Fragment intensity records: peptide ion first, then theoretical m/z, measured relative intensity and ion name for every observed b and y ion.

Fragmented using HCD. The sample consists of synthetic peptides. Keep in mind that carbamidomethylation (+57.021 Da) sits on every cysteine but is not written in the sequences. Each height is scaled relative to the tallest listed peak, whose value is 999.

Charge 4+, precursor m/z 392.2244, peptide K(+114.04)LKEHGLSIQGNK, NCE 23
#1 147.113/50 y1+
#2 223.622/40 y4++
#3 261.156/30 y2+
#4 318.177/340 y3+
#5 336.526/50 b8+++
#6 375.716/10 b5++
#7 404.227/30 b6++
#8 446.236/250 y4+
#9 460.769/120 b7++
#10 504.285/999 b8++
#11 560.827/210 b9++

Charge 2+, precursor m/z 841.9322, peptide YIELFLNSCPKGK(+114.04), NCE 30
#1 261.156/160 y1+
#2 277.155/709 b2+
#3 318.177/150 y2+
#4 406.197/879 b3+
#5 446.272/80 y3+
#6 519.281/360 b4+
#7 543.325/969 y4+
#8 582.795/30 y9++
#9 639.337/40 y10++
#10 666.350/290 b5+
#11 703.356/280 y5+
#12 703.858/120 y11++
#13 779.434/80 b6+
#14 790.388/539 y6+
#15 893.477/30 b7+
#16 904.431/969 y7+
#17 980.509/50 b8+
#18 1017.515/999 y8+
#19 1164.583/859 y9+
#20 1277.667/260 y10+
#21 1406.710/310 y11+

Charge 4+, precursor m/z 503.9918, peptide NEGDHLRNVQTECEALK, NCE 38
#1 147.113/999 y1+
#2 244.093/100 b2+
#3 260.197/549 y2+
#4 310.657/40 y5++
#5 331.234/589 y3+
#6 411.696/90 b7++
#7 460.277/370 y4+
#8 468.718/180 b8++
#9 518.252/180 b9++
#10 533.275/40 y13+++
#11 539.266/40 y9++
#12 582.281/110 b10++
#13 620.307/969 y5+
#14 674.338/70 y11++
#15 697.326/40 b12++
#16 730.880/70 y12++
#17 749.350/220 y6+
#18 822.385/40 b7+
#19 850.398/280 y7+
#20 936.428/30 b8+
#21 978.456/30 y8+
#22 1035.497/40 b9+

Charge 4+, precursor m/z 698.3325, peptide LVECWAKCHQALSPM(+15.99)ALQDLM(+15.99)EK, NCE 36
#1 147.113/265 y1+
#2 213.160/614 b2+
#3 276.155/277 y2+
#4 342.202/217 b3+
#5 423.191/470 y3+
#6 446.726/60 y7++
#7 461.881/48 b11+++
#8 502.233/108 b4+
#9 536.275/445 y4+
#10 560.938/156 b14+++
#11 604.289/48 y10++
#12 647.805/72 y11++
#13 651.302/650 y5+
#14 656.800/361 b10++
#15 688.312/120 b5+
#16 692.318/457 b11++
#17 704.347/48 y12++
#18 748.860/289 b12++
#19 759.349/120 b6+
#20 779.360/951 y6+
#21 792.377/999 b13++
#22 840.903/72 b14++
#23 892.444/217 y7+
#24 914.421/169 b15++
#25 963.482/229 y8+
#26 1047.475/72 b8+
#27 1184.534/108 b9+
#28 1496.714/84 b12+
#29 1583.746/60 b13+

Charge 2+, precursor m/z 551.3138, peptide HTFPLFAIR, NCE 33
#1 175.119/200 y1+
#2 239.114/649 b2+
#3 288.203/20 y2+
#4 358.726/50 y6++
#5 359.240/30 y3+
#6 386.182/60 b3+
#7 506.309/60 y4+
#8 596.319/10 b5+
#9 619.393/50 y5+
#10 716.445/939 y6+
#11 814.425/10 b7+
#12 863.514/999 y7+
#13 964.561/729 y8+

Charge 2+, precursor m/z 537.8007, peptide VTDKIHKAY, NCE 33
#1 182.081/280 y1+
#2 201.123/270 b2+
#3 253.118/300 y2+
#4 316.150/50 b3+
#5 380.229/180 y6++
#6 381.213/350 y3+
#7 411.745/619 b7++
#8 437.743/320 y7++
#9 444.245/110 b4+
#10 447.264/989 b8++
#11 488.267/999 y8++
#12 518.272/450 y4+
#13 557.329/200 b5+
#14 631.356/270 y5+
#15 694.388/300 b6+
#16 759.451/210 y6+
#17 822.483/200 b7+
#18 874.478/519 y7+
#19 893.520/50 b8+
#20 975.526/440 y8+

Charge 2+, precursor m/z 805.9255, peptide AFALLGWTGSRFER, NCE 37
#1 175.119/310 y1+
#2 219.113/609 b2+
#3 290.150/999 b3+
#4 304.162/30 y2+
#5 403.234/170 b4+
#6 426.720/30 y7++
#7 451.230/60 y3+
#8 516.318/10 b5+
#9 519.759/40 y8++
#10 548.270/80 y9++
#11 573.340/20 b6+
#12 604.812/70 y10++
#13 661.354/70 y11++
#14 696.873/100 y12++
#15 751.385/30 y6+
#16 770.407/40 y13++
#17 852.432/50 y7+
#18 1038.512/30 y8+
#19 1095.533/110 y9+
#20 1160.621/10 b11+
#21 1208.617/60 y10+
#22 1321.701/10 y11+
#23 1392.738/10 y12+
#24 1436.732/50 b13+

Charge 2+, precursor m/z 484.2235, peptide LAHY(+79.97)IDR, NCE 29
#1 175.119/80 y1+
#2 185.128/30 b2+
#3 290.146/10 y2+
#4 322.187/60 b3+
#5 392.163/999 y5++
#6 403.230/50 y3+
#7 427.681/390 y6++
#8 565.217/20 b4+
#9 646.260/230 y4+
#10 783.319/140 y5+
#11 793.328/30 b6+
#12 854.356/50 y6+

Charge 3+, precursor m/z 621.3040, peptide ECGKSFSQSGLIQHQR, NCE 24
#1 303.178/250 y2+
#2 341.193/250 y5++
#3 440.236/500 y3+
#4 568.295/999 y4+
#5 681.379/749 y5+
#6 694.357/500 y12++
#7 786.916/749 y14++
#8 938.517/250 y8+

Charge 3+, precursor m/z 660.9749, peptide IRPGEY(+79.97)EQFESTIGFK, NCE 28
#1 147.113/370 y1+
#2 270.192/779 b2+
#3 351.203/380 y3+
#4 398.673/80 b6++
#5 463.194/310 b7++
#6 464.287/150 y4+
#7 464.742/50 y8++
#8 527.224/420 b8++
#9 553.309/260 b5+
#10 565.334/100 y5+
#11 600.758/270 b9++
#12 652.366/829 y6+
#13 781.409/799 y7+
#14 796.339/270 b6+
#15 856.366/420 y14++
#16 925.382/529 b7+
#17 928.477/999 y8+
#18 1053.440/719 b8+
#19 1056.536/80 y9+

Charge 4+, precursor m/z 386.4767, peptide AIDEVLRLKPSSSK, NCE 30
#1 147.113/539 y1+
#2 185.128/230 b2+
#3 234.145/150 y2+
#4 253.134/320 y5++
#5 321.177/150 y3+
#6 372.236/40 y10+++
#7 408.209/180 y4+
#8 415.250/30 y11+++
#9 451.775/100 y8++
#10 453.593/390 y12+++
#11 505.262/829 y5+
#12 508.317/509 y9++
#13 557.851/999 y10++
#14 622.372/310 y11++
#15 633.357/40 y6+
#16 679.886/559 y12++

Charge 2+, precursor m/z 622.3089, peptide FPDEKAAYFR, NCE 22
#1 175.119/50 y1+
#2 245.128/110 b2+
#3 322.187/20 y2+
#4 360.155/160 b3+
#5 378.214/20 y6++
#6 442.735/110 y7++
#7 485.251/60 y3+
#8 489.198/160 b4+
#9 500.248/719 y8++
#10 548.775/999 y9++
#11 556.288/130 y4+
#12 617.293/220 b5+
#13 627.325/320 y5+
#14 688.330/70 b6+
#15 755.420/160 y6+
#16 759.367/60 b7+
#17 884.462/220 y7+
#18 922.430/20 b8+
#19 999.489/310 y8+
#20 1069.499/40 b9+
#21 1096.542/40 y9+